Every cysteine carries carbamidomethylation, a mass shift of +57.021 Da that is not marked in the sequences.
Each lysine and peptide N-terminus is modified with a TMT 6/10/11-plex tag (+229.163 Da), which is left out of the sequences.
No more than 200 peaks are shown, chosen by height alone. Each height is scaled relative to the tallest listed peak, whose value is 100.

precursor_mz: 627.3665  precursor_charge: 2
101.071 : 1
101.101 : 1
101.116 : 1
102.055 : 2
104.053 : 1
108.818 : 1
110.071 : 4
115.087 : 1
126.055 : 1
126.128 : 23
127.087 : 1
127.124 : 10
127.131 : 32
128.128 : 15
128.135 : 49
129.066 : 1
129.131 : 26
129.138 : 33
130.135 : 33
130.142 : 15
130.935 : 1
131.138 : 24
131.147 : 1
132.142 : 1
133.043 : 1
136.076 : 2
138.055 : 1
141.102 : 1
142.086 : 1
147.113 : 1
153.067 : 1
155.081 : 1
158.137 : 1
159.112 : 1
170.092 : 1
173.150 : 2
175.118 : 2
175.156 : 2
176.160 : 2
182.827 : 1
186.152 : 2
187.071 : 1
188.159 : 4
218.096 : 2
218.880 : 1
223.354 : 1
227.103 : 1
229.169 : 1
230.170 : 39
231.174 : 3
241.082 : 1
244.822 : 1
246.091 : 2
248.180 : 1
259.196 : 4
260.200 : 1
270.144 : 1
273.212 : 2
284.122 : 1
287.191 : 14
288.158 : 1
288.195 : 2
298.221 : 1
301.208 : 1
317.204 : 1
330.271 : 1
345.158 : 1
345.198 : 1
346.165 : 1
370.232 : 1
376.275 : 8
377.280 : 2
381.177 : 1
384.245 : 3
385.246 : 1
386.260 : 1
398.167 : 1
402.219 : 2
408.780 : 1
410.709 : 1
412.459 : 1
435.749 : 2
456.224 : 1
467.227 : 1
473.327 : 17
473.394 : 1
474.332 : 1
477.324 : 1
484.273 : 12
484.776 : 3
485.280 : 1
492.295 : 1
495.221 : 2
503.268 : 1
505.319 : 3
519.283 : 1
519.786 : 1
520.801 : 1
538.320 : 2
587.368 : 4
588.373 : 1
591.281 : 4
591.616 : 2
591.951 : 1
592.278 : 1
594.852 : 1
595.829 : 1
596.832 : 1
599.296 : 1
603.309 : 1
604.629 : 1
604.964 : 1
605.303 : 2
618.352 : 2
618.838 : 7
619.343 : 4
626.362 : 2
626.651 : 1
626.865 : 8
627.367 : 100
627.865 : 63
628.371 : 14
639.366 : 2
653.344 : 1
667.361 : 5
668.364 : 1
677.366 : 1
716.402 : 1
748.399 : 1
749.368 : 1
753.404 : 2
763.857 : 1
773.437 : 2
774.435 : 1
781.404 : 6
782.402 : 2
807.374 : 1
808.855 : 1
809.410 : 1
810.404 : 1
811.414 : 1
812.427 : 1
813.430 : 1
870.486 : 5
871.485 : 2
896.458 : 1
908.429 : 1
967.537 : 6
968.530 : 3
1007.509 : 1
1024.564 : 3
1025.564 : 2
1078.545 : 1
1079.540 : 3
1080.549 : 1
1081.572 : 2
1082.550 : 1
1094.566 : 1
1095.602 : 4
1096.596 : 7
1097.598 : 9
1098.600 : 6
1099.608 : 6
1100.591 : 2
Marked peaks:
Imm-E 102.055
reporter 126.128
reporter 127.124
reporter 127.131
reporter 128.128
reporter 128.135
reporter 129.131
reporter 129.138
reporter 130.135
reporter 130.142
reporter 131.138
reporter 131.147
reporter iso1 132.142
intact tag 230.170
intact tag iso1 231.174
a1 259.196
a1 iso1 260.200
PGE internal 284.122
b1 287.191
b1 iso1 288.195
y1 376.275
y1 iso1 377.280
PPGE internal 381.177
b2 384.245
b2 iso1 385.246
PGEN internal 398.167
y6²⁺ 435.749
y2 473.327
y2 iso1 474.332
y7²⁺ 484.273
y7²⁺ iso1 484.776
y7²⁺ iso2 485.280
PPGEN internal 495.221
b4 538.320
y3 587.368
y3 iso1 588.373
precursor-H2O²⁺ 618.352
precursor²⁺ 627.367
precursor²⁺ iso1 627.865
precursor²⁺ iso2 628.371
a5 639.366
b5 667.361
b5 iso1 668.364
a6 753.404
y5 773.437
y5 iso1 774.435
b6 781.404
b6 iso1 782.402
y6 870.486
y6 iso1 871.485
y7 967.537
Sequence: GPPGENPK
Match probability: 99%
Modifications: only the fixed ones | Elemental formula: C50[13C]8H94N12[15N]2O16 | Calculated mass: 1252.7181 Da | Cleavages seen: 7 of 7 | From protein: Insulin-like growth factor-binding protein 6 (IGFBP6, A0A8P0NSQ8) | Protein's organism: Canis lupus | Neutral mass: 1252.718 Da

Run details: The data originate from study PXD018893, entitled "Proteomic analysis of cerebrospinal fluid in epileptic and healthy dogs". Sample species: Canis lupus familiaris. CSF proteins (35 µg) reduced, alkylated, acetone-precipitated, trypsin-digested, TMT sixplex labelled with pooled internal standard; nanoLC on 50 cm PepMap C18, 120 min gradient, Q Exactive Plus positive mode DDA Top8 with HCD. Proteolytic enzyme: trypsin. Measurements were performed with Q Exactive Plus as the instrument.